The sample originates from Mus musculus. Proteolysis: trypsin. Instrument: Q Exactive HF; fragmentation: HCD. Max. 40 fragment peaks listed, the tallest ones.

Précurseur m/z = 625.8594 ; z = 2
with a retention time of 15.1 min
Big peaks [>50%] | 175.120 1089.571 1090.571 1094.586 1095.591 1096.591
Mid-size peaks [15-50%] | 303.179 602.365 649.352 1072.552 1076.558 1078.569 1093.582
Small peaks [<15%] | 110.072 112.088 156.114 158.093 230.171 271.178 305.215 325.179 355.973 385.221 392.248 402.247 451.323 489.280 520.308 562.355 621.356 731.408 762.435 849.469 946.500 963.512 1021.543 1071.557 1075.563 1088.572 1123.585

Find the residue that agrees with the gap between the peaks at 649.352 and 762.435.
That is a gap of 113.083, so it matches leucine or isoleucine (L/I) (residue mass 113.084).

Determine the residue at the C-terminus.
Arginine (R)

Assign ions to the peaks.
175.120  y1 +R
402.247  y3 +NL
489.280  y4 +S
602.365  y5 +L
731.408  y6 +E
392.248  b1 +[TMTpro]-S
520.308  b2 +Q
649.352  b3 +E
762.435  b4 +L
849.469  b5 +S
963.512  b6 +N
158.093  y1-NH3
271.178  y2-NH3
385.221  y3-NH3
621.356  a3
112.088  imm. R-NH3
305.215  tag ion

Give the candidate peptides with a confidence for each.
- [TMTpro]-SQELSNLR: 99%

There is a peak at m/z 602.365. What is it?
m/z 602.365 is due to y5, that is, the last 5 residues (LSNLR), charge 1+.

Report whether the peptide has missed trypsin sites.
The peptide contains none.